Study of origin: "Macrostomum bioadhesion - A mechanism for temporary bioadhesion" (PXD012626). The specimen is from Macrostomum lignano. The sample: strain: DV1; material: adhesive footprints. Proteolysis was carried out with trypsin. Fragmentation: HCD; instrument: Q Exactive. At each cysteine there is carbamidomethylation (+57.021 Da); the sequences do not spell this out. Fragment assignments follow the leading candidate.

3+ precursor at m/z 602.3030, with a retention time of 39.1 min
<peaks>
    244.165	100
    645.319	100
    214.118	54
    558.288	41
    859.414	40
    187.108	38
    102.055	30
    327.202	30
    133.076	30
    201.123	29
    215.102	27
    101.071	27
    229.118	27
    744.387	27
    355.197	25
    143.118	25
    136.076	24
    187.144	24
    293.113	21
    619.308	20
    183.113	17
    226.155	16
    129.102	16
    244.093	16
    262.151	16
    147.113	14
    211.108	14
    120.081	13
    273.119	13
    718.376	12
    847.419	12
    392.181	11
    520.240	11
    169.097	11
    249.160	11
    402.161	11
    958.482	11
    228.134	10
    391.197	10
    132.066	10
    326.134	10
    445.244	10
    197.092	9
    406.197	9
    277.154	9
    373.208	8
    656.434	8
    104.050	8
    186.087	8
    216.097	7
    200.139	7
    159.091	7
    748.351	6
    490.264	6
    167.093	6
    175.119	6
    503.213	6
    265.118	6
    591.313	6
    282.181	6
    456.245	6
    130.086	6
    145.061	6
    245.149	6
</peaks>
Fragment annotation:
101.071  imm(Q)
102.055  imm(E)
129.102  y1-H2O
130.086  y1-NH3
136.076  imm(Y)
145.061  int. SG
147.113  y1
186.087  int. GQ
187.108  y3²⁺
197.092  b2-NH3
200.139  int. NL-CO
201.123  int. EV-CO
211.108  int. EV-H2O
214.118  b2
215.102  int. VD
226.155  y2-H2O
228.134  int. NL
229.118  int. EV
244.165  y2
249.160  int. LY-CO
265.118  int. YE-CO
273.119  int. SGQ
277.154  int. LY
293.113  int. YE
327.202  b3
355.197  y3-H2O
373.208  y3
391.197  int. NLY
392.181  int. YEV
402.161  int. SGQE
406.197  int. LYE
490.264  b4
520.240  int. NLYE
558.288  y5
591.313  a5
619.308  b5
645.319  y6
718.376  b6
744.387  y7
847.419  b7
859.414  y8
958.482  y9
Assignment: VNLYEVEVDVSGQEPK - 99%
Modifications: none
Calculated mass: 1803.8891 Da
Precursor mass error: -1.0 ppm
Intensity explained: 78%